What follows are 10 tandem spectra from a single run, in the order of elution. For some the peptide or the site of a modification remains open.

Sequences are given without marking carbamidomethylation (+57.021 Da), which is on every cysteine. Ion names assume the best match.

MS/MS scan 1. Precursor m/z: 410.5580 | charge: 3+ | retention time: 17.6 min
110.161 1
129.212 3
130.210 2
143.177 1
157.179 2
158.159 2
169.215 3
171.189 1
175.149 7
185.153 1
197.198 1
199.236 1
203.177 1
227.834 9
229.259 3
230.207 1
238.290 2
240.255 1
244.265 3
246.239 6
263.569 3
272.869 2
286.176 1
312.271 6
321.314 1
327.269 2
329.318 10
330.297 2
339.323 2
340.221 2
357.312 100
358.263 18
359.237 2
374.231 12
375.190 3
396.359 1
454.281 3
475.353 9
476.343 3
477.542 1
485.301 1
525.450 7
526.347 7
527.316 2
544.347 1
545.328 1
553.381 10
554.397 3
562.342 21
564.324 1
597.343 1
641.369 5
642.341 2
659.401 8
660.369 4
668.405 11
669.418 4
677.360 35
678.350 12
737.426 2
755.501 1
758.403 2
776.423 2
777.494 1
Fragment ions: 454.28: b4
Peptide call: RSLPVDSTQAR [60%]

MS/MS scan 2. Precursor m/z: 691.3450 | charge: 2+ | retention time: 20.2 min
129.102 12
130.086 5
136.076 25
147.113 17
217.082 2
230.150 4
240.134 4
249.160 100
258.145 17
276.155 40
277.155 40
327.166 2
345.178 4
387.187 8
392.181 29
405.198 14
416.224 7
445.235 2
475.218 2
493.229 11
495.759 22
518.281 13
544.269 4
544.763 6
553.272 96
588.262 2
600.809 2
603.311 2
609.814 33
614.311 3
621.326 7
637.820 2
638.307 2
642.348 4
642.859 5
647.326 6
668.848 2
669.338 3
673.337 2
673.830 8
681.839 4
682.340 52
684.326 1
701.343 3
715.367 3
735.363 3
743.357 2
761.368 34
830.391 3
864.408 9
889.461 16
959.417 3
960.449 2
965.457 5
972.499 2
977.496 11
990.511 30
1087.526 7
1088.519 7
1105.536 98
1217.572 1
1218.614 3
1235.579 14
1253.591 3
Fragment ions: 129.10: y1-H2O | 130.09: y1-NH3 | 136.08: immonium Y | 147.11: y1 | 217.08: internal-DT | 230.15: internal-TK | 249.16: a2 | 258.15: y2-H2O | 276.16: y2 | 277.16: b2 | 327.17: internal-DTK-H2O | 345.18: internal-DTK | 387.19: y3-H2O | 392.18: b3 | 405.20: y3 | 445.24: y7 2+ | 475.22: b4-H2O | 493.23: b4 | 495.76: y8 2+ | 518.28: y4 | 544.27: y9-H2O 2+ | 544.76: b9-H2O 2+ | 553.27: y9 2+ | 600.81: y10-H2O 2+ | 603.31: b5-H2O | 609.81: y10 2+ | 621.33: b5 | 647.33: y5 | 682.34: p-H2O 2+ | 735.36: b6 | 743.36: y6-H2O | 761.37: y6 | 864.41: b7 | 889.46: y7 | 972.50: y8-H2O | 977.50: b8 | 990.51: y8 | 1087.53: y9-H2O | 1088.52: b9-H2O | 1105.54: y9 | 1217.57: b10-H2O | 1218.61: y10 | 1235.58: b10
Peptide call: YIDTKNEIEEK [99%]
Elemental formula: C60H96N14O23

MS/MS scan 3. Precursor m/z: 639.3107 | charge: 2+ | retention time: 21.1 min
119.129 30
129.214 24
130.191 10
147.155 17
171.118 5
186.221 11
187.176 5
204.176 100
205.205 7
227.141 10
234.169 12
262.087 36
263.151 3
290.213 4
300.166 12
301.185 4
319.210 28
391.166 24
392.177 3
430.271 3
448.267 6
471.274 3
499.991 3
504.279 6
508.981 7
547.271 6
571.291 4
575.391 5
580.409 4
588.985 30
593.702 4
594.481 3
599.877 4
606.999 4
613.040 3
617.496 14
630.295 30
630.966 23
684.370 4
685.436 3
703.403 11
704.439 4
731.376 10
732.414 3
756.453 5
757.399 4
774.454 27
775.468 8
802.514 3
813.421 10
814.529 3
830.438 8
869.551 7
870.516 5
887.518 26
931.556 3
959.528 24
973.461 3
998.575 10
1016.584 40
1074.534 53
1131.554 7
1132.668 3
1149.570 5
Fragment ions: 262.09: b2 | 547.27: y5 | 630.30: p-H2O 2+ | 757.40: y7-NH3
Peptide call: TCELARVEDGK [60%]

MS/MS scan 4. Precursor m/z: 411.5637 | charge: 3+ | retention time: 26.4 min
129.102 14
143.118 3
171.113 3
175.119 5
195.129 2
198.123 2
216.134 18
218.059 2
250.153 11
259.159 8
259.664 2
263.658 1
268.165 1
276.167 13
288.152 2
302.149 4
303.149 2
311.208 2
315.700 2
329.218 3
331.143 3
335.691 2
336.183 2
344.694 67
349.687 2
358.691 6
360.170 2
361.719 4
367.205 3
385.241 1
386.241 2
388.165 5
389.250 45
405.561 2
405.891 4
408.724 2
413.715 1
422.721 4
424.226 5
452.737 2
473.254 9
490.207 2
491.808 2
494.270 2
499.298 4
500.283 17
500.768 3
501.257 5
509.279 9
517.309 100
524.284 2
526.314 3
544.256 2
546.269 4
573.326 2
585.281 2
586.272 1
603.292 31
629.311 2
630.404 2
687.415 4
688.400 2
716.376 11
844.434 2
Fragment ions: 143.12: internal-IG-CO | 171.11: internal-IG | 175.12: y1 | 195.13: y3 2+ | 198.12: b2-H2O | 216.13: b2 | 218.06: internal-GC | 250.15: y4-H2O 2+ | 259.16: y4 2+ | 276.17: y2 | 302.15: b6 2+ | 311.21: b3-H2O | 315.70: y5 2+ | 329.22: b3 | 331.14: internal-IGC | 349.69: b7-H2O 2+ | 358.69: b7 2+ | 386.24: b4 | 388.17: internal-IGCG | 389.25: y3 | 405.56: p-H2O 3+ | 405.89: p-NH3 3+ | 413.72: b8-H2O 2+ | 422.72: b8 2+ | 424.23: y7 2+ | 452.74: y8 2+ | 499.30: y4-H2O | 500.28: y4-NH3 | 500.77: y9-NH3 2+ | 509.28: y9 2+ | 517.31: y4 | 546.27: b5 | 573.33: y10 2+ | 585.28: b6-H2O | 603.29: b6 | 687.42: y6 | 716.38: b7 | 844.43: b8
Peptide call: SKIGCGIQLTR [99%]
Elemental formula: C51H93N17O16S

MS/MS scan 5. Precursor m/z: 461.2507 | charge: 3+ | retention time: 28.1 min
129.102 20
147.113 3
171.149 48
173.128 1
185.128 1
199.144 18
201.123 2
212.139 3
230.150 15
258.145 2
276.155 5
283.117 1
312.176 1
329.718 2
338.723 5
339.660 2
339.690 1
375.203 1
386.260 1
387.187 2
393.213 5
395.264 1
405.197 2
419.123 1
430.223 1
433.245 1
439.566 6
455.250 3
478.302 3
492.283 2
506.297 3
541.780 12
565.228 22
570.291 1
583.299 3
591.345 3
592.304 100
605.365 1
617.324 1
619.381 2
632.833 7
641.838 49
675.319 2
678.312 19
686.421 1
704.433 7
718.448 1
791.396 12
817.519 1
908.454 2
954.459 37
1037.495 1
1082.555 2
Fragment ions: 129.10: y1-H2O | 147.11: y1 | 171.15: a2 | 173.13: internal-VT-CO | 199.14: b2 | 201.12: internal-VT | 212.14: internal-TK-H2O | 230.15: internal-TK | 258.15: y2-H2O | 276.16: y2 | 283.12: y4 2+ | 339.66: y5 2+ | 375.20: internal-TKY-H2O | 387.19: y3-H2O | 393.21: internal-TKY | 405.20: y3 | 419.12: internal-CEE | 455.25: p-H2O 3+ | 492.28: internal-VTKY | 506.30: internal-TKYI | 541.78: y8 2+ | 565.23: y4 | 583.30: y9-H2O 2+ | 591.35: b5 | 592.30: y9 2+ | 632.83: y10-H2O 2+ | 641.84: y10 2+ | 678.31: y5 | 686.42: b6-H2O | 704.43: b6 | 791.40: y6 | 817.52: b7 | 954.46: y7 | 1082.56: y8
Peptide call: VVTKYILCEEK [99%]
Elemental formula: C62H104N14O19S

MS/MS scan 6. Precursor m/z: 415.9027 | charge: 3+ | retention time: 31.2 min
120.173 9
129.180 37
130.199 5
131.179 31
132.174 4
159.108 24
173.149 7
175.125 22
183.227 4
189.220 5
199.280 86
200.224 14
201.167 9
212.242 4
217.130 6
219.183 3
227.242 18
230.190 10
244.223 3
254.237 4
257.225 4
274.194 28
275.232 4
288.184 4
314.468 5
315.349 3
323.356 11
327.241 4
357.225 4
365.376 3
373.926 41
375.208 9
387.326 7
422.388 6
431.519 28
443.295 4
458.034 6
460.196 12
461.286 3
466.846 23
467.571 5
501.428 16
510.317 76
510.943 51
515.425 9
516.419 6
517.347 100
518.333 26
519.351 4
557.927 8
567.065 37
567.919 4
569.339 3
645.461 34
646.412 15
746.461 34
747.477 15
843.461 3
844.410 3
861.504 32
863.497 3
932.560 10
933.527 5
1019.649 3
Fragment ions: 843.46: y7-H2O
Peptide call: LLSADTKGWVR [60%]

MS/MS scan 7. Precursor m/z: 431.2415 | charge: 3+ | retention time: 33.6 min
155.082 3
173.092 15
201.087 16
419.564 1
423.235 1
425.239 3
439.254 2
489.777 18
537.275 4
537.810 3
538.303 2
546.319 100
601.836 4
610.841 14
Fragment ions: 173.09: a2 | 201.09: b2 | 423.24: y3 | 425.24: p-H2O 3+ | 439.25: y7 2+ | 489.78: y8 2+ | 537.28: y4 | 537.81: y9-NH3 2+ | 546.32: y9 2+ | 601.84: y10-H2O 2+ | 610.84: y10 2+
Peptide call: AELTRLANTFR [99%]
Elemental formula: C56H94N18O17

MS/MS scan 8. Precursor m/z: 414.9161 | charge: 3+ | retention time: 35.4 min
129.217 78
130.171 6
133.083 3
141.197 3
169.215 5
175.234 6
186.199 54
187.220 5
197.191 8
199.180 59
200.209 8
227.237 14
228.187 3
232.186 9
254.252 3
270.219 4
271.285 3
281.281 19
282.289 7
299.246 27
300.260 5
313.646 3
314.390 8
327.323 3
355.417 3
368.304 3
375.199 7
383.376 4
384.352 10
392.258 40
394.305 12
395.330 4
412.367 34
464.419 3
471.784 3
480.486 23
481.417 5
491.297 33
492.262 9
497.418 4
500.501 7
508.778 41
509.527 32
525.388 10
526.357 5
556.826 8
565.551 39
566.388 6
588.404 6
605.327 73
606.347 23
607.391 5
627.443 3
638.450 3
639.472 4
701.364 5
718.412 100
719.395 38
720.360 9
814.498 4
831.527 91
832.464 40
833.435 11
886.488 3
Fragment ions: 199.18: a2 | 508.78: y9 2+ | 556.83: y10-NH3 2+ | 638.45: b6
Peptide call: ILGKLLNVCGR [60%]

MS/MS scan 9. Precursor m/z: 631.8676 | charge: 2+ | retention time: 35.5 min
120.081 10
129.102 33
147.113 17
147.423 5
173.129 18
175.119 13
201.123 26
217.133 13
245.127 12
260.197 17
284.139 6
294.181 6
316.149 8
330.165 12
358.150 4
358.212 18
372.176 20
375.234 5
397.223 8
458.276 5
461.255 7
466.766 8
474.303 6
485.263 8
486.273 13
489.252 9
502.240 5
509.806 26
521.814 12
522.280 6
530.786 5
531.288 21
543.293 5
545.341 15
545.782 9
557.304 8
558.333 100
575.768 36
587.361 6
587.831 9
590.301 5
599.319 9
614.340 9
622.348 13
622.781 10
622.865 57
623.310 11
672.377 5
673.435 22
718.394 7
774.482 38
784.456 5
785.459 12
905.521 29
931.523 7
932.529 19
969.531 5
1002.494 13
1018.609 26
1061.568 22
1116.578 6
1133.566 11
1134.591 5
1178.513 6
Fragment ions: 120.08: immonium F | 173.13: internal-VT-CO | 175.12: y1 | 201.12: internal-VT | 217.13: a2 | 245.13: b2 | 358.21: b3 | 375.23: y3 | 461.26: a4 | 474.30: y4 | 486.27: b9-H2O 2+ | 489.25: b4 | 509.81: y9 2+ | 545.34: y5 | 558.33: y10 2+ | 590.30: b5 | 622.87: p-H2O 2+ | 673.44: y6 | 718.39: b6 | 774.48: y7 | 905.52: y8 | 1018.61: y9
Peptide call: FPLMTKAVTVR [99%]
Elemental formula: C58H99N15O14S

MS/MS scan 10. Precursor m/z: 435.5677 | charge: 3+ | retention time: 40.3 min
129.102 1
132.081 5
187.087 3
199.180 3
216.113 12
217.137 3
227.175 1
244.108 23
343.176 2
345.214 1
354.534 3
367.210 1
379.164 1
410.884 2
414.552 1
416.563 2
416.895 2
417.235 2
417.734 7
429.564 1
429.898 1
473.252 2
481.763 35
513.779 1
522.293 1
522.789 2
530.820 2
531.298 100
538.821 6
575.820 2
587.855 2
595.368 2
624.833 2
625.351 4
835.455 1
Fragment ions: 216.11: a2 | 244.11: b2 | 343.18: b3 | 354.53: y9 3+ | 367.21: y6 2+ | 416.56: y10 3+ | 416.90: y10 3+ isotope | 417.73: y7 2+ | 429.56: p-H2O 3+ | 429.90: p-H2O 3+ isotope | 473.25: y8-NH3 2+ | 481.76: y8 2+ | 522.29: y9-H2O 2+ | 522.79: y9-NH3 2+ | 531.30: y9 2+
Peptide call: GWVQTLARMSR [90%]
Elemental formula: C56H93N19O15S

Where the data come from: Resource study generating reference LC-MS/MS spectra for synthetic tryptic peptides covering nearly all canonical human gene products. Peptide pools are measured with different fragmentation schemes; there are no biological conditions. Recorded for this sample: run type: standard. Ion dissociation was performed by HCD. The sample consists of synthetic peptides.